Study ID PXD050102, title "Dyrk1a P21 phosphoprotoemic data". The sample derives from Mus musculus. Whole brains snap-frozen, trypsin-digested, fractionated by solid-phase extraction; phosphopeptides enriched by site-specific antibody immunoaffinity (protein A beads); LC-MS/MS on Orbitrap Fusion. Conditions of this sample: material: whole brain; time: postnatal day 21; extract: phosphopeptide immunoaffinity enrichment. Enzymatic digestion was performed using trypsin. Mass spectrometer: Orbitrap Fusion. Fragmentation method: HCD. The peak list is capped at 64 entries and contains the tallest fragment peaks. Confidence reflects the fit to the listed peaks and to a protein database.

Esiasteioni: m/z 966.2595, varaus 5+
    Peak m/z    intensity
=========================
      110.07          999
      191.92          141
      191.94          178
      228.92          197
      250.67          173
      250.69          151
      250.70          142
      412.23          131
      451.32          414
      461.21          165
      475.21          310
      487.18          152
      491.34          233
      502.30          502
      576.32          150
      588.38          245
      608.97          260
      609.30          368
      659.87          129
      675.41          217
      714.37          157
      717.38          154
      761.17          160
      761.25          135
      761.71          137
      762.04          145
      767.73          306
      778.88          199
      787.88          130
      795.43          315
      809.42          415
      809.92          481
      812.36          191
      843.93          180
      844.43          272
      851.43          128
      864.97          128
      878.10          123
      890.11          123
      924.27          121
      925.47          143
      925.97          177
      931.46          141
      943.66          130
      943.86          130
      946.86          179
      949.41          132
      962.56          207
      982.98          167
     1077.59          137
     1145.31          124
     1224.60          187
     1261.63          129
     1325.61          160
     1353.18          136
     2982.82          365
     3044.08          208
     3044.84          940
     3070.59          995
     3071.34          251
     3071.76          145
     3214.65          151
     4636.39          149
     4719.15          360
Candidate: [TMTpro]-QS[Phospho]PDHPTLGASVLHITENGPTEVDYS[Phospho]PSDIQDSSLSHK[TMTpro]
Match confidence: highly likely
PTMs: a TMTpro tag on the N-terminus, phosphorylation on S2, phosphorylation on S26 and a TMTpro tag on K38 | Mass error: +0.0 ppm | Matched intensity: 48% | Species: Mus musculus | Order taken from the database: Q1-D4, P6-V12, I15-S26, P27-S28, I30-Q31, S33-L35
Matched peaks: 451.32 -> y1 +K[TMTpro], 588.38 -> y2 +H, 675.41 -> y3 +S, 962.56 -> y6 +SSL, 1077.59 -> y7 +D, 659.87 -> y9 2+ +IQ, 717.38 -> y10 2+ +D, 809.42 -> y12 2+ +PS, 812.36 -> b4, 949.41 -> b5 +H, 475.21 -> b5 2+, 787.88 -> b12 2+, 844.43 -> b13 2+ +L, 608.97 -> b14 3+ +H, 843.93 -> y13-H3PO4 2+, 925.47 -> y14-H3PO4 2+, 982.98 -> y15-H3PO4 2+, 1224.60 -> y20-H3PO4 2+, 502.30 -> b2-H3PO4, 714.37 -> b4-H3PO4, 851.43 -> b5-H3PO4, 778.88 -> b12-H2O 2+, 795.43 -> b13-H3PO4 2+, 110.07 -> imm. H, 609.30 -> b14 3+ iso1, 809.92 -> y12 2+ iso1, 925.97 -> y14-H3PO4 2+ iso1